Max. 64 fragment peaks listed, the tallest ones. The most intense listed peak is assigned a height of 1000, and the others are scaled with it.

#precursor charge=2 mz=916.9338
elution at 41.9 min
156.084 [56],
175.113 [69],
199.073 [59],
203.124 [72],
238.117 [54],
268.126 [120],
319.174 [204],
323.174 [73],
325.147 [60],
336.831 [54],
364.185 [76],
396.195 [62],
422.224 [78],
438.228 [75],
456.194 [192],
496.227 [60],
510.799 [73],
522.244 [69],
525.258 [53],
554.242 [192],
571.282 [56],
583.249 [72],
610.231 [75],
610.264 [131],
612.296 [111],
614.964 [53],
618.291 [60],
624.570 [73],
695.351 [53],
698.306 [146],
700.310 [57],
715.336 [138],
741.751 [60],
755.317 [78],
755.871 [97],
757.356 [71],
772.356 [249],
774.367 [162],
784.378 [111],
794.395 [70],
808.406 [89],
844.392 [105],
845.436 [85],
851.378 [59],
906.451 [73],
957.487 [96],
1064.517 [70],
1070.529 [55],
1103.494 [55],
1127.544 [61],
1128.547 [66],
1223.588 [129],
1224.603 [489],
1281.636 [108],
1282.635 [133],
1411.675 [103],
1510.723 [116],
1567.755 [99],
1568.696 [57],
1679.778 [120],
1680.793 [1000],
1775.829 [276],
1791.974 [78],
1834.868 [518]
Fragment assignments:
y_3 +SGR 319.174
y_6 +P[+15.9949]GE 618.291
y_7 +P 715.336
y_8 +G 772.356
y_13 1223.588
y_13(2+) 612.296
y_15 +MG 1411.675
y_19 1775.829
b_3 +GPP[+15.9949] 268.126
b_4 +G 325.147
b_7 +PMG 610.264
y_7-NH3 698.306
y_8-NH3 755.317
y_17-H2O(2+) 774.367
Proposed peptide: GPP[+15.9949]GPMGPP[+15.9949]GLAGPP[+15.9949]GESGR
Confidence: very weak
Competing matches: nothing close

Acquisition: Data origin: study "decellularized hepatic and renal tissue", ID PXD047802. Taxonomy: Mus musculus. The protein sample was treated with trypsin for digestion. Instrument = impact II.